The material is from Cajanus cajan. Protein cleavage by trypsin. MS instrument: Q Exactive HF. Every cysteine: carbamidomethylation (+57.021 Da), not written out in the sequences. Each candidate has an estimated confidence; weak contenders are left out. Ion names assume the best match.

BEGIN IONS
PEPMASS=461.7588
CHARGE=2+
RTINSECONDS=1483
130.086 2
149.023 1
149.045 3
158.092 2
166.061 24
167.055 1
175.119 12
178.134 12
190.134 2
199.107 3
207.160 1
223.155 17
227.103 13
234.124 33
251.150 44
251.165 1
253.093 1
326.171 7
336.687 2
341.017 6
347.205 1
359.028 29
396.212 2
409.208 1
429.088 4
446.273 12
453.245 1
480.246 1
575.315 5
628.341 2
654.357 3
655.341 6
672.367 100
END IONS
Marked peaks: y1+ (175.119) | y3+ (347.205) | y4+ (446.273) | y5+ (575.315) | y6+ (672.367) | y6++ (336.687) | b2+ (251.150) | y1-NH3+ (158.092) | y6-H2O+ (654.357) | y6-NH3+ (655.341) | y7-H2O++ (396.212) | a2+ (223.155) | precursor-NH3++ (453.245) | internal PE-CO (199.107) | internal PE (227.103) | internal PEV (326.171)
Putative IDs:
  LHPEVTAR (secure, 99%)
Mods: none; Molecular formula: C40H67N13O12; Theoretical neutral mass: 921.5032 Da; Error: -0.2 ppm; Share of listed intensity explained: 65%; Cleavages seen: 5 of 7; Taxon: Cajanus cajan; Order taken from the database: L1-H2, T6-A7